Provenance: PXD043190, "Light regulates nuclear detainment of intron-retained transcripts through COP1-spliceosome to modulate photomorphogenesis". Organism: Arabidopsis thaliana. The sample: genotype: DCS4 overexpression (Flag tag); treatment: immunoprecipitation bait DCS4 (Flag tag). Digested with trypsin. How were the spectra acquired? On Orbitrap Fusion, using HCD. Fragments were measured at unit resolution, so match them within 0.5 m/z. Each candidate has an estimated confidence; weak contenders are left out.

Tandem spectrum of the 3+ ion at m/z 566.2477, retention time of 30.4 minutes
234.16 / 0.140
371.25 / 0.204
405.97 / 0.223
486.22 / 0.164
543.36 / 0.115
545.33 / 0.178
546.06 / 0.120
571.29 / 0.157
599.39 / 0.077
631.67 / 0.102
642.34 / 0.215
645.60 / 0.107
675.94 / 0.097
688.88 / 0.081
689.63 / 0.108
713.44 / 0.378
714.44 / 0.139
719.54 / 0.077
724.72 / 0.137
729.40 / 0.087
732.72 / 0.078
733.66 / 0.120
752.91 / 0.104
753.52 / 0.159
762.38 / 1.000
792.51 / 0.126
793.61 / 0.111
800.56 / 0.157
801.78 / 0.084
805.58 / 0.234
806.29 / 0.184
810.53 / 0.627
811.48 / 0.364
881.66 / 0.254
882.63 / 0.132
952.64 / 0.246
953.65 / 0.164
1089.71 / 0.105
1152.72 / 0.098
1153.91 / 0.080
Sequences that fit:
* SSGDNFHAAPNIDHSQ: 99%
Chemical formula: C70H101N23O27 | Calculated mass: 1695.7237 Da | Mass error: -1.4 ppm | Backbone bonds with an ion: 12 of 15 | Cleavage: one end was not made by the enzyme
Labelled peaks: y2 (234.16), y3 (371.25), y7^2 (405.97), y4 (486.22), y10^2 (545.33), y5 (599.39), y12^2 (675.94), y6 (713.44), y6 13C (714.44), b14^2 (732.72), y13^2 (733.66), y14-H2O^2 (752.91), y7-H2O (792.51), y15^2 (805.58), y7 (810.53), y7 13C (811.48), y8 (881.66), y8 13C (882.63), y9 (952.64), y9 13C (953.65), y10 (1089.71)